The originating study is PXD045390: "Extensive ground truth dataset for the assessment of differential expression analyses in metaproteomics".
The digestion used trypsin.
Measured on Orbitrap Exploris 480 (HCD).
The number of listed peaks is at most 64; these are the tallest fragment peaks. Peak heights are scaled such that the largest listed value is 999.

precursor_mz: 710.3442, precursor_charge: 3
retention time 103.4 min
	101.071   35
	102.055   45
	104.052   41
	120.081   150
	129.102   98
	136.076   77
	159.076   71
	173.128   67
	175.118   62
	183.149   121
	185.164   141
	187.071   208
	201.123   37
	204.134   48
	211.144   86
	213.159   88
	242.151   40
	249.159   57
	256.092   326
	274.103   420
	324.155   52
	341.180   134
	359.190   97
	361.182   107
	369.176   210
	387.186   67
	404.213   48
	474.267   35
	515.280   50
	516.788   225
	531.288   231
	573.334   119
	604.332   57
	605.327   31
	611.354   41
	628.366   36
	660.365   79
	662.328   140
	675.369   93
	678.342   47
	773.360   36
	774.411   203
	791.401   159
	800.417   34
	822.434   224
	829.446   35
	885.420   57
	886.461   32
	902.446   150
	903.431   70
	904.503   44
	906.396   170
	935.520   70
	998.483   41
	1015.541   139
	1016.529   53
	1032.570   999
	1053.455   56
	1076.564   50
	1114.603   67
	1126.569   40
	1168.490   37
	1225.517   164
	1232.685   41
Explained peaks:
175.12 → y1 +R
361.18 → y3 +GE
474.27 → y4 +I
531.29 → y5 +G
662.33 → y6 +M
906.40 → y8 +DE
1053.46 → y9 +F
1168.49 → y10 +D
1225.52 → y11 +G
678.34 → b6
904.50 → b8 +LI
1076.56 → b10 +GD
773.36 → y7-H2O
387.19 → y7-H2O++
774.41 → b7-NH3
249.16 → a2
102.06 → imm E
104.05 → imm M
120.08 → imm F
136.08 → imm Y
Matches:
* IYKDGTLIGDFDEMGIGER - 99%
Modifications: none | Mass error: -1.8 ppm | Explained intensity: 26% | Bond coverage: 10 of 18 | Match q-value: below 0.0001 | Precursor neutral mass: 2128.011 Da | Order not fixed by the main ion series: I1-T6, D12-E13, G17-E18
Further peaks fit a co-eluting peptide: GESLPIFATVAEGK [z=2] - b2 187.07, y2 204.13, b3 274.10, y4 404.21, y6 604.33, y7 675.37, y8 822.43, y9 935.52, b10 1015.54, y10 1032.57, y12 1232.69